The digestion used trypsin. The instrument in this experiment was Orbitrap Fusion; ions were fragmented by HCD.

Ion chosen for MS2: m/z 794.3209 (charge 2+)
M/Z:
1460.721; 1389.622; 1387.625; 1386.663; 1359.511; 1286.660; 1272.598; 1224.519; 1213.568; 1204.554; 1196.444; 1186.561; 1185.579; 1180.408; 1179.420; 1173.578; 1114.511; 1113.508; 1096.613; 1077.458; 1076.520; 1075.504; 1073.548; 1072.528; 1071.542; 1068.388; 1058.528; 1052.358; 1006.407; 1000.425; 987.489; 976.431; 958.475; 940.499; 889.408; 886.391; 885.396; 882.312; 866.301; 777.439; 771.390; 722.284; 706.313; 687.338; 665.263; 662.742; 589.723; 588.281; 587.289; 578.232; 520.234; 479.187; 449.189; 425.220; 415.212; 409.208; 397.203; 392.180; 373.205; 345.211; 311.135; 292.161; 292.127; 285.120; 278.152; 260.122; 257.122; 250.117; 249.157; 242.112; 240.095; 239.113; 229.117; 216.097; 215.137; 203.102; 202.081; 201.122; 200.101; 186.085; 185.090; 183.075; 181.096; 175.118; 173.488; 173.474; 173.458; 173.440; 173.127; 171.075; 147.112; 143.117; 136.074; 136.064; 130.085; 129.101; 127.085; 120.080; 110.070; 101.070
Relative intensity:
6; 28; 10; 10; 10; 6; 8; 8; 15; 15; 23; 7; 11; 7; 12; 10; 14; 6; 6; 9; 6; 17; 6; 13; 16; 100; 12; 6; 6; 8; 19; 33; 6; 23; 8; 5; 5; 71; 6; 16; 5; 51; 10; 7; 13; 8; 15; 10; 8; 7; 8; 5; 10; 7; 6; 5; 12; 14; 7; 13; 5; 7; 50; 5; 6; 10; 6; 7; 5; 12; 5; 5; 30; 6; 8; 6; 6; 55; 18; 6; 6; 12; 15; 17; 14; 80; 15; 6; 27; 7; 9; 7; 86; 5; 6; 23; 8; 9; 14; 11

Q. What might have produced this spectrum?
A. DIYQWC(+57.02)GSEC(+57.02)NR [confident, 99%]

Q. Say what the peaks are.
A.
immonium Q: 101.070
immonium Y: 136.074
y1: 175.118
a2: 201.122
b2: 229.117
b3: 392.180
y3: 449.189
b4: 520.234
y4: 578.232
y9-H2O^2+: 589.723
y5: 665.263
b5: 706.313
y6: 722.284
y7: 882.312
y8: 1068.388
y9-NH3: 1179.420
y9: 1196.444
y10: 1359.511
Further peaks fit a co-eluting peptide: AQGQEVSSDVYFMK (2+), giving y1 147.112, b2 200.101, b3 257.122, y2 278.152, y3 425.220, y4 588.281, y7 889.408, y8 976.431, y9 1075.504, y10 1204.554, y12 1389.622